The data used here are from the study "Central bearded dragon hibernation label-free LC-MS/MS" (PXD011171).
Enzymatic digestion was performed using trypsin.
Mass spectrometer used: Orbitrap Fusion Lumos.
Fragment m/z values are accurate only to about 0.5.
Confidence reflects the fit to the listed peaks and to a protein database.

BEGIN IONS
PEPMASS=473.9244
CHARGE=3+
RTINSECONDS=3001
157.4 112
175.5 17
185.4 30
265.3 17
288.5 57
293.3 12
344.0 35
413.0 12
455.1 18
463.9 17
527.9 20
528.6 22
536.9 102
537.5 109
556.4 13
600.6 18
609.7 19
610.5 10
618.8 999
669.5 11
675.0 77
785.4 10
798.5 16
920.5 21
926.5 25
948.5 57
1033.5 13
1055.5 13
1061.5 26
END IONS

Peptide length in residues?
Length: 11 residues.

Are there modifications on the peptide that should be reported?
No modification to report.

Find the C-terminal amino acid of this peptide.
Residue: arginine (R).

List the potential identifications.
#1 ALYEQEIRELR	0.99

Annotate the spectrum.
| m/z | ion |
|---|---|
| 618.8 | y9²⁺ |
| 157.4 | a2 or y1-H2O |
| 536.9 | y8²⁺ |
| 675.0 | y10²⁺ |
| 288.5 | y2 |
| 344.0 | y5²⁺ |
| 185.4 | b2 |

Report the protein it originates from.
Neurofilament light polypeptide (NEFL, A0ABM5EP57), residues 146 to 156.